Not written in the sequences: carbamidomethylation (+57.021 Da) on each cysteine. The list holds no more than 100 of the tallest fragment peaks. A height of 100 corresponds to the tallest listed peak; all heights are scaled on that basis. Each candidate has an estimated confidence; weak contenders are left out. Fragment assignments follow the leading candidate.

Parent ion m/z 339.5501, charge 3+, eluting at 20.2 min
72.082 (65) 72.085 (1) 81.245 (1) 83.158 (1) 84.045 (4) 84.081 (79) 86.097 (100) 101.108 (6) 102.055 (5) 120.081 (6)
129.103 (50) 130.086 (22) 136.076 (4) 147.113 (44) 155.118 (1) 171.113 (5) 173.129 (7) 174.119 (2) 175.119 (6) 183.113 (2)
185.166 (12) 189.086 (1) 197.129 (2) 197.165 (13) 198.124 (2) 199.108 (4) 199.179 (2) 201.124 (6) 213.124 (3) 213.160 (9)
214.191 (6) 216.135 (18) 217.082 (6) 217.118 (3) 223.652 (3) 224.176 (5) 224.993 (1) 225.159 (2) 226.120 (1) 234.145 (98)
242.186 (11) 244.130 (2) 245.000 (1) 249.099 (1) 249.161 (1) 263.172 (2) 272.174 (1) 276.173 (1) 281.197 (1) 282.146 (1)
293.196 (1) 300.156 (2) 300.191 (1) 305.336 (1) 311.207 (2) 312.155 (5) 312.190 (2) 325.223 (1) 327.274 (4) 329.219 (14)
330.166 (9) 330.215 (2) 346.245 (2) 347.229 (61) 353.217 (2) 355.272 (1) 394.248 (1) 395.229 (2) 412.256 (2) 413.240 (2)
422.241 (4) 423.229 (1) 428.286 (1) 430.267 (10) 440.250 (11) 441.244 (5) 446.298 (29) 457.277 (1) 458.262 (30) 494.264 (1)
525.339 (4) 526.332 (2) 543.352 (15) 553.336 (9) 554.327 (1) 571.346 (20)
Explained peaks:
- 147.113: y1
- 234.145: y2
- 347.229: y3
- 174.119: y3^2+
- 446.298: y4
- 223.652: y4^2+
- 242.186: b2
- 329.219: b3
- 458.262: b4
- 571.346: b5
- 129.103: y1-H2O
- 130.086: y1-NH3
- 216.135: y2-H2O
- 217.118: y2-NH3
- 428.286: y4-H2O
- 224.176: b2-H2O
- 225.159: b2-NH3
- 311.207: b3-H2O
- 312.190: b3-NH3
- 440.250: b4-H2O
- 553.336: b5-H2O
- 101.108: a1
- 214.191: a2
- 430.267: a4
- 543.352: a5
- 173.129: int LS-CO
- 183.113: int LS-H2O
- 185.166: int IV-CO
- 189.086: int SE-CO
- 201.124: int LS
- 213.160: int IV
- 217.082: int SE
- 300.191: int VLS
- 312.155: int LSE-H2O
- 330.166: int LSE
- 72.082: Imm-V
- 84.045: Imm-E-H2O
- 84.081: Imm-K-NH3
- 86.097: Imm-L/I
- 102.055: Imm-E
Call: KLSEIVLSK
ID confidence: almost certain, 99%
Monoisotopic mass: 1015.6277 Da
Share of listed intensity explained: 88%
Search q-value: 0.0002
Source protein: Transketolase (BJF96_g2608, A0A2J8FS45)
Location: 360-368
Species: Verticillium dahliae

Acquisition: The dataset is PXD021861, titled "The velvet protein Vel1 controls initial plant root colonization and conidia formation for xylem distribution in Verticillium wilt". Sample origin: Verticillium dahliae JR2. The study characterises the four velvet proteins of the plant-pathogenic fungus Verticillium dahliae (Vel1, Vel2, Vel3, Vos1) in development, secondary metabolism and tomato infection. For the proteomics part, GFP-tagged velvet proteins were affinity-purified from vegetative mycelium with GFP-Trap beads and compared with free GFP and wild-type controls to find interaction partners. The protease here was trypsin. Which instrument and fragmentation? Q Exactive HF and HCD.